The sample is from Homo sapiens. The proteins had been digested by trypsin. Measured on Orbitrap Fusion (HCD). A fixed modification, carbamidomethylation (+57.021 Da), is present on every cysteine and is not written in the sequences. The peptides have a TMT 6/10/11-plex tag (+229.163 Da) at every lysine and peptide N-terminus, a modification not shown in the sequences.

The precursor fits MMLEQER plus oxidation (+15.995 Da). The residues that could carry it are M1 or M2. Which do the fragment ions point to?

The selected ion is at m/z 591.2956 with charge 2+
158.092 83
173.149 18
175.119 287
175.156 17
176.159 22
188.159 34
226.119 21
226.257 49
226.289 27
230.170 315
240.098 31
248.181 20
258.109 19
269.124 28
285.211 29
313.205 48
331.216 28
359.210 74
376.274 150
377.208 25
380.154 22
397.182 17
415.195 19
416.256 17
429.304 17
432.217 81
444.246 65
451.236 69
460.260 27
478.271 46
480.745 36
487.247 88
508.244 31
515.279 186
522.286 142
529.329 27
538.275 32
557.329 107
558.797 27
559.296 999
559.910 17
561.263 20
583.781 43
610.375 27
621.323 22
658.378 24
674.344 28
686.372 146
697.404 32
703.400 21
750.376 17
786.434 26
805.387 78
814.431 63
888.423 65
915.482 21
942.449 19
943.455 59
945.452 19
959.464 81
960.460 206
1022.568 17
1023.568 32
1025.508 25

What is seen for b1 at 377.208 and y6 at 805.387 fits M1 and does not fit M2. With the modification at M1, the peptide reads M(+15.99)MLEQER.

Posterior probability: 99%
Assigned peaks: 158.092 (y1-NH3) | 175.119 (y1) | 230.170 (cleaved tag) | 377.208 (b1) | 415.195 (y3-NH3) | 432.217 (y3) | 444.246 (b2-CH4SO) | 508.244 (b2) | 557.329 (b3-CH4SO) | 559.296 (precursor-CH4SO^2+) | 561.263 (y4) | 621.323 (b3) | 674.344 (y5) | 686.372 (b4-CH4SO) | 750.376 (b4) | 805.387 (y6) | 814.431 (b5-CH4SO)